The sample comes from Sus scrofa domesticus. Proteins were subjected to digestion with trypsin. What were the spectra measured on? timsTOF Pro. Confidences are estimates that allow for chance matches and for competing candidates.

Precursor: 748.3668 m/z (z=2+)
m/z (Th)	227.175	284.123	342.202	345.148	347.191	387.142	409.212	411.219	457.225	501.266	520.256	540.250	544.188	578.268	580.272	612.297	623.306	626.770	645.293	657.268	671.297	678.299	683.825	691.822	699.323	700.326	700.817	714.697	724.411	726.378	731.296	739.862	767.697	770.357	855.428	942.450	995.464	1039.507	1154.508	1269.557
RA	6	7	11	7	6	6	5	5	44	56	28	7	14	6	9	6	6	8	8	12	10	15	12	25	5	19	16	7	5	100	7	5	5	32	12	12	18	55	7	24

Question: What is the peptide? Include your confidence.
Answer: {"ILDDPSEPQPGEAK": "99%"}

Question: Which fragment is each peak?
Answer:
b2	227.18
int PGE	284.12
b3	342.20
y3	347.19
b4	457.23
y5	501.27
y10++	520.26
int PQPGEA	580.27
y6-NH3	612.30
b6-H2O	623.31
y12-NH3++	626.77
y13++	691.82
y7	726.38
b7	770.36
y8	855.43
y9	942.45
b9	995.46
y10	1039.51
y12	1269.56

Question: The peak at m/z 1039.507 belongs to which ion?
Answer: m/z 1039.507 is assigned as y10, that is, the last 10 residues (PSEPQPGEAK), charge 1+.

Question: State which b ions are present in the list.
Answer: b2, b3, b4, b7 and b9.

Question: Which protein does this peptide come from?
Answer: carnitine O-palmitoyltransferase (CPT1A, A0A0B8RVZ5), residues 365 to 378.